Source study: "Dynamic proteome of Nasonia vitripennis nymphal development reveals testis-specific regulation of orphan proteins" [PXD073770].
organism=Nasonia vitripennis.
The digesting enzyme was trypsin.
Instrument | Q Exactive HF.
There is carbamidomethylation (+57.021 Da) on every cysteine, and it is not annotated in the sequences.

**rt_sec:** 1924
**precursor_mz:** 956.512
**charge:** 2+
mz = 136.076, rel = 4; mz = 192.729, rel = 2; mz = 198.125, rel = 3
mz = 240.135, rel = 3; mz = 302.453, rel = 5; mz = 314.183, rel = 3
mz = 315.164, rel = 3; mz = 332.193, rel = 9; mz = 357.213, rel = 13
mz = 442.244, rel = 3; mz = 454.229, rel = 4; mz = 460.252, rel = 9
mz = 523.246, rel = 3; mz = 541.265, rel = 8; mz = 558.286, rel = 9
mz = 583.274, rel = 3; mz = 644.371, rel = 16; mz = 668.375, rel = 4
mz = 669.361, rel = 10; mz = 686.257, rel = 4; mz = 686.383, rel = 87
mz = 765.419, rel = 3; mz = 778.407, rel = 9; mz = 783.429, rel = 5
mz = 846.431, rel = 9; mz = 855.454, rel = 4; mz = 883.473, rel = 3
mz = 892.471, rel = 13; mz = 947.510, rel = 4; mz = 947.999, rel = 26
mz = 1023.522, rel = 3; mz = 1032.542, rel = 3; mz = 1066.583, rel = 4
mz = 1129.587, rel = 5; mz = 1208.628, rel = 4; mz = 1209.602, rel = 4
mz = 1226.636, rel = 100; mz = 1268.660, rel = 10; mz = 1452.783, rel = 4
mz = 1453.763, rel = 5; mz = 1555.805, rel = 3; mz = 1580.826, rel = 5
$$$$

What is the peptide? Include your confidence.
KLDNSKPPSVSDALQQGK 0.99

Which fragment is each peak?
314.183 y3-H2O+ | 315.164 y3-NH3+ | 332.193 y3+ | 357.213 b3+ | 442.244 y4-H2O+ | 454.229 b4-NH3+ | 460.252 y4+ | 541.265 b5-NH3+ | 558.286 b5+ | 583.274 int PPSVSD | 644.371 y6+ | 668.375 b6-H2O+ | 669.361 b6-NH3+ | 686.383 b6+ | 765.419 b7-H2O+ | 778.407 y15++ | 783.429 b7+ | 846.431 y8+ | 892.471 y17++ | 947.510 precursor-H2O++ | 947.999 precursor-NH3++ | 1032.542 y10+ | 1066.583 b10+ | 1129.587 y11+ | 1208.628 y12-H2O+ | 1209.602 y12-NH3+ | 1226.636 y12+ | 1268.660 b12+ | 1452.783 b14+ | 1555.805 y15+ | 1580.826 b15+

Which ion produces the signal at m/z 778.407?
The ion y15++ gives the peak at m/z 778.407; it corresponds to the last 15 residues (NSKPPSVSDALQQGK), charge 2+.

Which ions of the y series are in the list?
y3, y4, y6, y8, y10, y11, y12, y15 and y17.

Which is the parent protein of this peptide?
Fructose-1,6-bisphosphatase isozyme 2 (100114529, A0A7M7IPB6), residues 144 to 161.